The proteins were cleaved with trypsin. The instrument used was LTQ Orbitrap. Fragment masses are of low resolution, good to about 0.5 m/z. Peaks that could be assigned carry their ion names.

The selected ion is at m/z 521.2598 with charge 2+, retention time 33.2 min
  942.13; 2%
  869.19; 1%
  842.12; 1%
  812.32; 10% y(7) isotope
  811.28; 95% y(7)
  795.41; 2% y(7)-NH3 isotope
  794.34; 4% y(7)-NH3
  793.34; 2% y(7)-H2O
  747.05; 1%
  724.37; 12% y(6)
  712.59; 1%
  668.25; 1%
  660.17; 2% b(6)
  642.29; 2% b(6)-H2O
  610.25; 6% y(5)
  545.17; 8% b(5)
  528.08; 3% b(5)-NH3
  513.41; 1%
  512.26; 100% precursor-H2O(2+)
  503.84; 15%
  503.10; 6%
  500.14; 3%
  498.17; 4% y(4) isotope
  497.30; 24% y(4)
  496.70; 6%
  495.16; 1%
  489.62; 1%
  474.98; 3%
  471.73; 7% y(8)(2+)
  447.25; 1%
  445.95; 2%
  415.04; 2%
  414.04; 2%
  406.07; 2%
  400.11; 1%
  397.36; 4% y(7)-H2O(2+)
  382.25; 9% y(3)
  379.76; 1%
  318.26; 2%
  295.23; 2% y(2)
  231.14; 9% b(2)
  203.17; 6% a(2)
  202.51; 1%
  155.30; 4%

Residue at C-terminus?
Arginine (R)

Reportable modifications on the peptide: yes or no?
Yep: a heavy SILAC label on R9.

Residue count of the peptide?
The peptide has 9 residues.

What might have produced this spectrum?
1) VMSNLDSNR[Label:13C(6)] [very strong, 99%]